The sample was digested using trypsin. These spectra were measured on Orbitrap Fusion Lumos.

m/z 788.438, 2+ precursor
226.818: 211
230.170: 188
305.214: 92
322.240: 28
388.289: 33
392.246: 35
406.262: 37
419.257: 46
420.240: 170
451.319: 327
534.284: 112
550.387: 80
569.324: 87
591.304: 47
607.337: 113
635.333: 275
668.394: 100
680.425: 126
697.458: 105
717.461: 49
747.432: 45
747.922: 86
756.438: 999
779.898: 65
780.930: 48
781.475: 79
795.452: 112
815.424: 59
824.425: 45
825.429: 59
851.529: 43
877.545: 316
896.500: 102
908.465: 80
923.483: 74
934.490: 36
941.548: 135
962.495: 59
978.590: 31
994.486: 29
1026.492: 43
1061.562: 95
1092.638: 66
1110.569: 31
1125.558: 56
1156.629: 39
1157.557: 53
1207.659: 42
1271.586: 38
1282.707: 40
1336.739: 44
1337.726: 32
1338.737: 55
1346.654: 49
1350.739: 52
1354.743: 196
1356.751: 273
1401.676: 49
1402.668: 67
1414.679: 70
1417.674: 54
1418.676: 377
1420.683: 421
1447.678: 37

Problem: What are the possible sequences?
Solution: (tmtpro)-DNTPM(ox)FVK(tmtpro)
Confidence: secure

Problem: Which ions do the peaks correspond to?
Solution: 451.319 y1, 550.387 y2, 697.458 y3, 941.548 y5, 1156.629 y7, 420.240 b1, 534.284 b2, 635.333 b3, 1026.492 b6, 1125.558 b7, 680.425 y3-17, 877.545 y5-64, 978.590 y6-64, 1092.638 y7-64, 815.424 b5-64, 962.495 b6-64, 1061.562 b7-64, 392.246 a1, 607.337 a3, 756.438 parent-64(2+), 305.214 whole tag

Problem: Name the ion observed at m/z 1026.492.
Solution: The ion b6 gives the peak at m/z 1026.492; it corresponds to the first 6 residues (DNTPMF), charge 1+.

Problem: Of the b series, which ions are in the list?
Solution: b1, b2, b3, b6 and b7.

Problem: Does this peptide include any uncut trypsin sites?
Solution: Zero.

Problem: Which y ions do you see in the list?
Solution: y1, y2, y3, y5 and y7.